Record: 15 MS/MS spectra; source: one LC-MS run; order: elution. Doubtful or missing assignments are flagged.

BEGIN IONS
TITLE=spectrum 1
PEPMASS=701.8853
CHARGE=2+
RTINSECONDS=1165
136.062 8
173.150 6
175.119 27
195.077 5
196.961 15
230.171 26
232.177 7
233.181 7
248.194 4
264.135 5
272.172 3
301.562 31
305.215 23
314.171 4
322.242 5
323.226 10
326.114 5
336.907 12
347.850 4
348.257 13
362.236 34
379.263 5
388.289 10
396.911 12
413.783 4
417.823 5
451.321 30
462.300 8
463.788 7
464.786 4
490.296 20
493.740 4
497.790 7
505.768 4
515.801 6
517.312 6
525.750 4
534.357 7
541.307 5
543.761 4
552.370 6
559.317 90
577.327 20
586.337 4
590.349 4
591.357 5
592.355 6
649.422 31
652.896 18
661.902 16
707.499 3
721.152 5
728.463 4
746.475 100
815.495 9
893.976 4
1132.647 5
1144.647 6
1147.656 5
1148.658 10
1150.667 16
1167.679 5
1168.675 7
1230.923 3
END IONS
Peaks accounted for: y1 +K(+304.21) 451.321 | y2 +T 552.370 | y3 +P 649.422 | y4 +P 746.475 | b1 +(+304.21)-G 362.236 | b2 +Q 490.296 | y2-H2O 534.357 | y4-H2O 728.463 | y5-H3PO4 815.495 | b3-H3PO4 559.317 | a2 462.300 | p-H3PO4^2 652.896 | cleaved tag 305.215
Call: (+304.21)-GQS(+79.97)PPTK(+304.21) [very strong, 99%]
Molecular formula: C46[13C]14H102N11[15N]4O20P; Calculated mass: 1401.7514 Da; Source protein: Misshapen-like kinase 1 (Mink1, Q9JM52); Residues: 901-907; Order not shown by the fragments: none

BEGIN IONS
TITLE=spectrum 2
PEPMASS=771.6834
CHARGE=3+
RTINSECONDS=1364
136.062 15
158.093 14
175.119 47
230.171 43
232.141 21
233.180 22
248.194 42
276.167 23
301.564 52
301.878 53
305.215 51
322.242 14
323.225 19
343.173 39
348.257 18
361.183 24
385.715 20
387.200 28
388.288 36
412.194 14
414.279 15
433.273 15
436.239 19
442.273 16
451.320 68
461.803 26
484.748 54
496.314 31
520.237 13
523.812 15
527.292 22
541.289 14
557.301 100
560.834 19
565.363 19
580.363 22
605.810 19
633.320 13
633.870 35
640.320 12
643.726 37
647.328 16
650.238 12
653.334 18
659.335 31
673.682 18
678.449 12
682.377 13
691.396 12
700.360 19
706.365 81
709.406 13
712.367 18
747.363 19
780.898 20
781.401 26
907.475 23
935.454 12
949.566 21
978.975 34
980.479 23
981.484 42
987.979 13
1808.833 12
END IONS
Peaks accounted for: y1 +K(+304.21) 451.320 | y2 +E 580.363 | y3 +E 709.406 | b1 +(+304.21)-H 442.273 | b2 +D 557.301 | b4^2 +GR 385.715 | y3-H2O 691.396 | y5-H3PO4 907.475 | b6-H3PO4^2 484.748 | b7-H3PO4^2 541.289 | b8-H3PO4^2 605.810 | a1 414.279 | GRE internal 343.173 | cleaved tag 305.215
Call: (+304.21)-HDGRES(+79.97)LES(+79.97)EEEK(+304.21) [very strong, 99%]
Molecular formula: C77[13C]14H149N21[15N]4O40P2; Calculated mass: 2312.0220 Da; Source protein: Zinc finger CCHC domain-containing protein 2 (Zcchc2, Q69ZB8); Residues: 636-648; Order not shown by the fragments: G3-R4, E5-E10

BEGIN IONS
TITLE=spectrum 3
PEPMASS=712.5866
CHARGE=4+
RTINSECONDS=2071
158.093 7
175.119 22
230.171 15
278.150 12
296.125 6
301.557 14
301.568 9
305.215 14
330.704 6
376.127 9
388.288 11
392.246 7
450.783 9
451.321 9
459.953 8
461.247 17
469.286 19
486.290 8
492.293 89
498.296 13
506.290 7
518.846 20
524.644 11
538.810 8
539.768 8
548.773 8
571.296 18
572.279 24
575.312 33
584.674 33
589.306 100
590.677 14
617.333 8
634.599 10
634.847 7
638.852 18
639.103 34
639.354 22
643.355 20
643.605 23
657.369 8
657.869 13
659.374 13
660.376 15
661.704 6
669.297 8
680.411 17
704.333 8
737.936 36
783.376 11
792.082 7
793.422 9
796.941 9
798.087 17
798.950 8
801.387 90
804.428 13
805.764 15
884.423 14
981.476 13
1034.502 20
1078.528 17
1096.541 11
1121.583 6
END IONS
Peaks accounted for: none
Call: no confident match

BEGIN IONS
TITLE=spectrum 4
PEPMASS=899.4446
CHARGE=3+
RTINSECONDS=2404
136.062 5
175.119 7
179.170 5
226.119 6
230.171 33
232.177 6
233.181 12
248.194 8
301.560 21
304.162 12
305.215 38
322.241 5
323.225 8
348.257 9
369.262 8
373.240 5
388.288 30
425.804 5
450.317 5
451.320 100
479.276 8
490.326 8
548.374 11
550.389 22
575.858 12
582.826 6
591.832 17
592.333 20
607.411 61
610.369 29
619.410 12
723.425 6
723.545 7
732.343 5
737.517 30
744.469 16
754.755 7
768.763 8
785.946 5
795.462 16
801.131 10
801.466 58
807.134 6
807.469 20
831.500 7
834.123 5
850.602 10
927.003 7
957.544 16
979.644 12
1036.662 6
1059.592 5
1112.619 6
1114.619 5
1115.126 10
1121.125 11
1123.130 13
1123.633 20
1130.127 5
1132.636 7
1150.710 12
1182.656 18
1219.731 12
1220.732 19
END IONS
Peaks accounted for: none
Call: unidentified

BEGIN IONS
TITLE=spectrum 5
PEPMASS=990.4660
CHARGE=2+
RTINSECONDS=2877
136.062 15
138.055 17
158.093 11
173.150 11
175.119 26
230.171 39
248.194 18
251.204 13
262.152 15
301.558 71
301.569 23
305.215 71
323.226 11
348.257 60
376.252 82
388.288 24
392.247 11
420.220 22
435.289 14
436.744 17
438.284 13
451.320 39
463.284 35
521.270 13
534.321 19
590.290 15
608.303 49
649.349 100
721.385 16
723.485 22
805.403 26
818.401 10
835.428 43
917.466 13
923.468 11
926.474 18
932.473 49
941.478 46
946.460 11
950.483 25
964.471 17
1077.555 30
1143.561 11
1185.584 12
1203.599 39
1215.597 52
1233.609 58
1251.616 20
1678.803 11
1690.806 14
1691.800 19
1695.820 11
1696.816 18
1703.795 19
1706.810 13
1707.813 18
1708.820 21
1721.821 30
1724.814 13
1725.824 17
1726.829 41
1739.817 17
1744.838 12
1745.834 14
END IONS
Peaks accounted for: y1 +R 175.119 | y2 +S 262.152 | y4 +AS 420.220 | y5 +T 521.270 | y6 +S 608.303 | y7 +L 721.385 | y8 +N 835.428 | y9 +E 964.471 | y10 +L 1077.555 | b1 +(+304.21)-A 376.252 | b2 +S 463.284 | b3 +A 534.321 | b4 +D 649.349 | y1-NH3 158.093 | y6-H2O 590.290 | y8-NH3 818.401 | y9-H2O 946.460 | y12-H3PO4 1233.609 | b6-H3PO4 805.403 | a1 348.257 | a2 435.289 | p-H3PO4^2 941.478 | cleaved tag 305.215
Call: (+304.21)-ASADSS(+79.97)LENLSTASSR [weak, 55%] or (+304.21)-ASADS(+79.97)SLENLSTASSR [weak, 45%]
The doubt is over which residue is modified.
Source protein: RAS protein activator like 2 (Rasal2, E9PW37); Residues: 945-960

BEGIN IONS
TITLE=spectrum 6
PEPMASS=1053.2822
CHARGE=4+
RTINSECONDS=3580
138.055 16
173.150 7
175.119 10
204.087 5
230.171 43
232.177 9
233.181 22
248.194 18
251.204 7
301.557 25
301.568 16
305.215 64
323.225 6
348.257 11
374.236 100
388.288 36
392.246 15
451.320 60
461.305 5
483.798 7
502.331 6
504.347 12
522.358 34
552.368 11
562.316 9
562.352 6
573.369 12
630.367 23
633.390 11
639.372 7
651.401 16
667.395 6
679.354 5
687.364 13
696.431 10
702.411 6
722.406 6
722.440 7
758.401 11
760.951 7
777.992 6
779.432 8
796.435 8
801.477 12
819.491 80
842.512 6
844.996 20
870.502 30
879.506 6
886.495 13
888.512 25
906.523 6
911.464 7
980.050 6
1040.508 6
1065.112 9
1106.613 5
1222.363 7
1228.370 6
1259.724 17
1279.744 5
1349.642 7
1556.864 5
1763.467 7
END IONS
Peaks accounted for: none
Call: not identified

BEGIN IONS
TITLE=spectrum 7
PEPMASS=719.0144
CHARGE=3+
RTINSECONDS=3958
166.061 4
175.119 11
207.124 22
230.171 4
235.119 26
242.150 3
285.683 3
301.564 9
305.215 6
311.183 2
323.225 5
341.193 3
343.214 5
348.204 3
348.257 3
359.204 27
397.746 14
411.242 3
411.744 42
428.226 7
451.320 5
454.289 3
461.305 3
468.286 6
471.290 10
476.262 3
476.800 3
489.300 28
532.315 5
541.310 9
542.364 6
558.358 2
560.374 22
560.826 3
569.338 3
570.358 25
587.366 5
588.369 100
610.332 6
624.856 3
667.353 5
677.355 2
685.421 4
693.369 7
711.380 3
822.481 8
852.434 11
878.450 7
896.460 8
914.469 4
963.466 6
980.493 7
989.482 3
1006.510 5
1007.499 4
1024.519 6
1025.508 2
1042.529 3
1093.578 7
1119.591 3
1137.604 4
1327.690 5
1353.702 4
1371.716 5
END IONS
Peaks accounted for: none
Call: unassigned

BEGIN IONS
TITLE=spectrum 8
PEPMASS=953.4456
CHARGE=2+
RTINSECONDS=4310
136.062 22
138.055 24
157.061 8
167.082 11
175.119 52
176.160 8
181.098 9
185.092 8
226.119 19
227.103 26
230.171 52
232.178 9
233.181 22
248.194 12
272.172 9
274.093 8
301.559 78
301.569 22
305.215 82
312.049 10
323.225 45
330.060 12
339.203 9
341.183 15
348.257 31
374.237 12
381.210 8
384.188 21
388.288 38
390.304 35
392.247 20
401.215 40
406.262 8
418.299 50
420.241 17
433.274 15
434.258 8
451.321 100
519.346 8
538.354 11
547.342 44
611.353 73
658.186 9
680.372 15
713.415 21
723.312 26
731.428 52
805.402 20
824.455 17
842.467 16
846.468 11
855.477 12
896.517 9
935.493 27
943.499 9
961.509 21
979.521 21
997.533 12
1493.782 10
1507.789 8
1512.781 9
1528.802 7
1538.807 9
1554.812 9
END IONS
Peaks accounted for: y1 +R 175.119 | y3 +PE 401.215 | y5 +PL 611.353 | b1 +(+304.21)-L 418.299 | b2 +E 547.342 | y3-NH3 384.188 | y6-H3PO4 680.372 | y9-H3PO4 979.521 | b4-H3PO4 731.428 | a1 390.304 | a2 519.346 | cleaved tag 305.215
Call: (+304.21)-LETT(+79.97)PTTS(+79.97)PLPER [moderate, 75%] or (+304.21)-LET(+79.97)TPTTS(+79.97)PLPER [very weak, 10%]
The doubt is over which residue is modified.
Source protein: Leucine-rich repeat-containing protein 7 (Lrrc7, Q80TE7); Residues: 862-874

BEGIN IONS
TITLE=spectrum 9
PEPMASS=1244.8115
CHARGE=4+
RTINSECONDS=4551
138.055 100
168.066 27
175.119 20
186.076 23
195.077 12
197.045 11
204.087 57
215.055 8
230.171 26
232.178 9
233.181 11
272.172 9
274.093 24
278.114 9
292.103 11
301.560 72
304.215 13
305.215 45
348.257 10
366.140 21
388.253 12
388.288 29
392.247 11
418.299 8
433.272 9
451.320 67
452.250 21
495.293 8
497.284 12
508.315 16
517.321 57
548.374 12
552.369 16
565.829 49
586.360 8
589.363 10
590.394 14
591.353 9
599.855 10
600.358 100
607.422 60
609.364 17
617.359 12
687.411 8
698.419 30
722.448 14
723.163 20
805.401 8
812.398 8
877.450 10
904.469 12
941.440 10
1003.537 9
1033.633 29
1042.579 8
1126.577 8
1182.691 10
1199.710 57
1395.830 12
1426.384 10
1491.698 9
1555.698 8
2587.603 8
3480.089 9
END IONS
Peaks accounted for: none
Call: no peptide assigned

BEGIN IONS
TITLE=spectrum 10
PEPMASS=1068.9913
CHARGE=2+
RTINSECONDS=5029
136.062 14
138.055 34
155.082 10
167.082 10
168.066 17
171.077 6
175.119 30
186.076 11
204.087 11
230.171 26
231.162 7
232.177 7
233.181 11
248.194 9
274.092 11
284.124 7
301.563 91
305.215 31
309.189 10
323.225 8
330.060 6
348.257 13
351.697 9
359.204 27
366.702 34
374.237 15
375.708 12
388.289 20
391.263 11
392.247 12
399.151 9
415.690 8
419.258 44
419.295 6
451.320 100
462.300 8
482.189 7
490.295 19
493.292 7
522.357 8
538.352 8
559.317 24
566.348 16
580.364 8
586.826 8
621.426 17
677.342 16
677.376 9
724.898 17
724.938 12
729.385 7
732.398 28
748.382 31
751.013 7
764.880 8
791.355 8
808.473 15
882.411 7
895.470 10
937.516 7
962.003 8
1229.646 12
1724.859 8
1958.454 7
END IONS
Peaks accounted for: y1 +K(+304.21) 451.320 | y2 +D 566.348 | y4 +LE 808.473 | y5 +E 937.516 | b1 +(+304.21)-N 419.258 | b2 +A 490.295 | y3-H2O 677.376 | b3-H3PO4 559.317 | a1 391.263 | a2 462.300 | cleaved tag 305.215
Call: (+304.21)-NAS(+79.97)TS(+79.97)FQELEDK(+304.21) [weak, 50%] or (+304.21)-NAS(+79.97)T(+79.97)SFQELEDK(+304.21) [very weak, 35%] or (+304.21)-NAST(+79.97)S(+79.97)FQELEDK(+304.21) [very weak, 5%]
The doubt is over which residue is modified.
Source protein: DnaJ homolog subfamily C member 2 (Dnajc2, P54103); Residues: 45-56

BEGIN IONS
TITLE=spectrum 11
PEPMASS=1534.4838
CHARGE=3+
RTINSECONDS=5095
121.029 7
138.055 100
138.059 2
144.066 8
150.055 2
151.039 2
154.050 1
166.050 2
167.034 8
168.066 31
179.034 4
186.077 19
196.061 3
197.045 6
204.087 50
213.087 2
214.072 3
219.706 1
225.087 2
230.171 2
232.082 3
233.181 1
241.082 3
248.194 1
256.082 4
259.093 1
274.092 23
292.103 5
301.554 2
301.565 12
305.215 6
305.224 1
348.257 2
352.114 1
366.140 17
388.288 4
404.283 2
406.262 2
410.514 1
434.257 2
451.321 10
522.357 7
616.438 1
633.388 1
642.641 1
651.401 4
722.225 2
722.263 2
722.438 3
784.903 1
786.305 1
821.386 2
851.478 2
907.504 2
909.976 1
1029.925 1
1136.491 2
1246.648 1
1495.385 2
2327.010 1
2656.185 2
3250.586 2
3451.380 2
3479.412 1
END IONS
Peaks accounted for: none
Call: unknown

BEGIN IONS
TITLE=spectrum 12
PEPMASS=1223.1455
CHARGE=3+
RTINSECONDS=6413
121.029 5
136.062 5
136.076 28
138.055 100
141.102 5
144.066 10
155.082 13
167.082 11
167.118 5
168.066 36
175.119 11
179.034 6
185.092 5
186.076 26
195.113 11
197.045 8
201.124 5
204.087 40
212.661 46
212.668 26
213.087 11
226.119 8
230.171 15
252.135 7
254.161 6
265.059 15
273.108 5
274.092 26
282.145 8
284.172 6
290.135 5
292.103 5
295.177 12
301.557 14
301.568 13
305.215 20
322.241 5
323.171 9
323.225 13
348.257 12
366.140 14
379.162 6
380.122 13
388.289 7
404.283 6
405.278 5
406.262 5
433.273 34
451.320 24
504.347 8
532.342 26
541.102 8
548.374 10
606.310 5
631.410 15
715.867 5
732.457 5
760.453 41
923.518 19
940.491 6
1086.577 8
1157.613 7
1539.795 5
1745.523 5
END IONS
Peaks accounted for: none
Call: not identified

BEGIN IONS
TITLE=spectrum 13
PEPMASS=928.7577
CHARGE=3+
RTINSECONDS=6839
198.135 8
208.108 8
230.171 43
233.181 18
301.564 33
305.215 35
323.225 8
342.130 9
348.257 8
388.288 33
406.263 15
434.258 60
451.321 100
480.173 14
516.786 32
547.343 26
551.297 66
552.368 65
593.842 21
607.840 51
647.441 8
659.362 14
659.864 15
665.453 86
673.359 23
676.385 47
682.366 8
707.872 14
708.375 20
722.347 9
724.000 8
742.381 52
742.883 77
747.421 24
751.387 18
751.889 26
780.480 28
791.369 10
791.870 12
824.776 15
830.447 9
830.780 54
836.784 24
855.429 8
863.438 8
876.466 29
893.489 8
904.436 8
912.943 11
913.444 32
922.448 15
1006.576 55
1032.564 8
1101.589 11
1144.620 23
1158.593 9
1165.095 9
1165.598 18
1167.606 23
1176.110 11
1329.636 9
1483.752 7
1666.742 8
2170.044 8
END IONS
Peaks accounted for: none
Call: no reliable match

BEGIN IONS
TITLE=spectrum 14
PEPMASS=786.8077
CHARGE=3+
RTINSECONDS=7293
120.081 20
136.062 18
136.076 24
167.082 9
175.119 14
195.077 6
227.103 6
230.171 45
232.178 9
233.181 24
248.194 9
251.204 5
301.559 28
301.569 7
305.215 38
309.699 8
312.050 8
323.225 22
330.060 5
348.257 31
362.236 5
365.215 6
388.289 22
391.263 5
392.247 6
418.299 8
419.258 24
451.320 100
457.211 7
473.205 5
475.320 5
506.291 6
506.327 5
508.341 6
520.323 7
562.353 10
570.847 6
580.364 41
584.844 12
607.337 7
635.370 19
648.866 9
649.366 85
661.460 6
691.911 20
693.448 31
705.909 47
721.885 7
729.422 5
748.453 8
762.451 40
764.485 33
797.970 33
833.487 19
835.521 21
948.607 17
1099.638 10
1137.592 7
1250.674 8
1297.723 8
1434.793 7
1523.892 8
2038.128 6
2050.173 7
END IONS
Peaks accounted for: y1 +K(+304.21) 451.320 | y2 +E 580.364 | y3 +L 693.448 | y4 +A 764.485 | y5 +A 835.521 | y6 +L 948.607 | b1 +(+304.21)-N 419.258 | b2 +S 506.291 | b3 +T 607.337 | b4^2 +K(+304.21) 520.323 | b5^2 +E 584.844 | b6 +E 1297.723 | b6^2 649.366 | b7^2 +I 705.909 | b8 +L 1523.892 | b8^2 762.451 | b9^2 +A 797.970 | b10^2 +A 833.487 | y2-H2O 562.353 | a1 391.263 | cleaved tag 305.215
Call: (+304.21)-NSTK(+304.21)EEILAALEK(+304.21) [very strong, 99%]
Molecular formula: C86[13C]21H183N19[15N]6O32; Calculated mass: 2357.3988 Da; Source protein: Prosaposin (Psap, Q61207); Residues: 459-471; Order not shown by the fragments: none

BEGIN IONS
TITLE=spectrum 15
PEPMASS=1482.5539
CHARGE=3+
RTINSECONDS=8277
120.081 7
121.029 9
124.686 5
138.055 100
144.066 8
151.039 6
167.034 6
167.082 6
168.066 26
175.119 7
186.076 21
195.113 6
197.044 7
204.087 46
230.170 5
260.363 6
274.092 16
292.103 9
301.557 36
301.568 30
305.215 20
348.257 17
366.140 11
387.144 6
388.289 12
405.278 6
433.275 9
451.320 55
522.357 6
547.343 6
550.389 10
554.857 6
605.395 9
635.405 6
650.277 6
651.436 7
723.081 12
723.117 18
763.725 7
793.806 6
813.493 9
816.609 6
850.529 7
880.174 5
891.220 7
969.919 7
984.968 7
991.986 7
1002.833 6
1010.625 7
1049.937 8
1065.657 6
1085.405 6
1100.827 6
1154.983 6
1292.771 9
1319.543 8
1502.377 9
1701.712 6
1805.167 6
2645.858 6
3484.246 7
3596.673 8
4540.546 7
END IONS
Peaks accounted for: none
Call: unidentified

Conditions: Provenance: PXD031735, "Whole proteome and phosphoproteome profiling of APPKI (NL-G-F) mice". Species of origin: Mus musculus. Peptides were generated by digestion with trypsin. MS instrument: Q Exactive HF | fragmentation: HCD.